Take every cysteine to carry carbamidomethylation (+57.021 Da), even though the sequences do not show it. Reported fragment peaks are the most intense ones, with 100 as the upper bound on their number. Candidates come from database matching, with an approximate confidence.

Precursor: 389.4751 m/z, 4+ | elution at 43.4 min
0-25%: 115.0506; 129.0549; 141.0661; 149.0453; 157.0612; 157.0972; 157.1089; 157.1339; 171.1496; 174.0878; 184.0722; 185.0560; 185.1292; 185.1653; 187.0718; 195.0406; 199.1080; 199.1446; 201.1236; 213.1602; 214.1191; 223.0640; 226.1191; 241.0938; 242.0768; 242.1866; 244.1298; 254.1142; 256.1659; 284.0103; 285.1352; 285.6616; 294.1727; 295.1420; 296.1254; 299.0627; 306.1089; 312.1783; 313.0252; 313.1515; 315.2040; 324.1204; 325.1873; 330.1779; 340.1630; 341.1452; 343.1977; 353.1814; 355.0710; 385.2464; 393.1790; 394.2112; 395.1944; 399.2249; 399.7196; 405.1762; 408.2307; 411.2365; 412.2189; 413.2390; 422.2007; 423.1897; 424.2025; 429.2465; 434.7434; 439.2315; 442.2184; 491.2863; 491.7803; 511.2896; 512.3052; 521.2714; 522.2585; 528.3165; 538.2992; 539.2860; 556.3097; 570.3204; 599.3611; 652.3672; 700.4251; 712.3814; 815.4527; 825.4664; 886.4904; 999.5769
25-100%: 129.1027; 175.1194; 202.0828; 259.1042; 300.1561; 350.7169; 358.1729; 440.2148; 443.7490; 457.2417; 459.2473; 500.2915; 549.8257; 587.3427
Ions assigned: y1 +R 175.1194 | y2 +H 312.1783 | y3 +F 459.2473 | y4 +K 587.3427 | y4²⁺ 294.1727 | y5 +L 700.4251 | y5²⁺ 350.7169 | y6 +D 815.4527 | y6²⁺ 408.2307 | y7 +A 886.4904 | y7²⁺ 443.7490 | y8 +L 999.5769 | y8²⁺ 500.2915 | y9²⁺ +V 549.8257 | y10²⁺ +V 599.3611 | b2 +NS 202.0828 | b3 +G 259.1042 | b4 +V 358.1729 | b5 +V 457.2417 | b6 +V 556.3097 | y1-H2O 157.1089 | y3-NH3 442.2184 | y4-NH3 570.3204 | y4-NH3²⁺ 285.6616 | y6-H2O²⁺ 399.2249 | y6-NH3²⁺ 399.7196 | y7-H2O²⁺ 434.7434 | y8-H2O²⁺ 491.2863 | y8-NH3²⁺ 491.7803 | b2-H2O 184.0722 | b2-NH3 185.0560 | b3-H2O 241.0938 | b3-NH3 242.0768 | b4-H2O 340.1630 | b4-NH3 341.1452 | b5-H2O 439.2315 | b5-NH3 440.2148 | b6-H2O 538.2992 | b6-NH3 539.2860 | b7-NH3 652.3672 | a2 174.0878 | a4 330.1779 | a5 429.2465 | a6 528.3165 | internal-GV-CO 129.1027 | internal-GV 157.0972 | internal-LA-CO 157.1339 | internal-VV-CO 171.1496 | internal-LA 185.1292 | internal-VL-CO 185.1653 | internal-AD 187.0718 | internal-VV 199.1446 | internal-VL 213.1602 | internal-SGV-H2O 226.1191 | internal-LK 242.1866 | internal-SGV 244.1298 | internal-GVV 256.1659 | internal-FH 285.1352 | internal-LAD 300.1561 | internal-SGVV 343.1977 | internal-LADL 413.2390
What it could be:
* NSGVVVLADLKFHR (near certain)
Modifications: none | Molecular formula: C70H115N21O19 | Calculated mass: 1553.8678 Da | Cleavages seen: 12 of 13 | Protein match: Copine-7 (CPNE7, Q9UBL6) | Protein's organism: Homo sapiens | Observed mass: 1553.871 Da | Stretches of unproven order: N1-S2

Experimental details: The biological material was derived from Homo sapiens. Digestion was done with trypsin. Precursor fragmentation: HCD.